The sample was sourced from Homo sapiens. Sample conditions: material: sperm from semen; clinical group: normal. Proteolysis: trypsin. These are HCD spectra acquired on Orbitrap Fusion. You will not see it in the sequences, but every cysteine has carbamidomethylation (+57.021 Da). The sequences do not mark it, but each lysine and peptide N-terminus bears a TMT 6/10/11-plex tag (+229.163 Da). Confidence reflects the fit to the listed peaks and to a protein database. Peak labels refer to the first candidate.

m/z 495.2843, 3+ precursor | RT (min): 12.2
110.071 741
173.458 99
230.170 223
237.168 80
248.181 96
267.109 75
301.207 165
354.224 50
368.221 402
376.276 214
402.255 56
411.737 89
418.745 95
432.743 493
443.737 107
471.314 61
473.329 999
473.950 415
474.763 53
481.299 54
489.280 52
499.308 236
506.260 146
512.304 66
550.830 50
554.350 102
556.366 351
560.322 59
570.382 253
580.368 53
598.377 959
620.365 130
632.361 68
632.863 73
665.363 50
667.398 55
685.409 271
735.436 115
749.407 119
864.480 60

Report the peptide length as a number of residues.
Residue count: 9.

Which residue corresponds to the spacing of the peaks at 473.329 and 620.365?
Between the peaks lies a gap of 147.036, matching methionine (M) with oxidation, for which the residue mass is 147.035.

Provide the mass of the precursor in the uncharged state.
1482.831 Da, the result of (m/z minus 1.00728) times 3.

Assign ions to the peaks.
ion	m/z
y1	376.276
y2	473.329
y2++	237.168
y3	620.365
y4	749.407
y5++	443.737
b1	301.207
b3	499.308
b4	598.377
b5	735.436
b5++	368.221
b6	864.480
b6++	432.743
b7++	506.260
y3-CH4SO	556.366
y4-CH4SO	685.409
y5-CH4SO++	411.737
b3-H2O	481.299
b4-H2O	580.368
a3	471.314
a4	570.382
prec-CH4SO+++	473.950
prec-H2O+++	489.280
int HE	267.109
Imm-H	110.071
cleaved tag	230.170

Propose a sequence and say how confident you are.
1. APTVHEM(ox)PK | almost certain

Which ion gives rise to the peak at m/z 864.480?
m/z 864.480, ion b6, the first 6 residues (APTVHE), charge 1+.

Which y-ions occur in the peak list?
y1, y2, y3, y4 and y5.

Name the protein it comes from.
Piercer of microtubule wall 1 protein (PIERCE1, Q5BN46), residues 67 to 75.

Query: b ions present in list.
b1, b3, b4, b5, b6 and b7.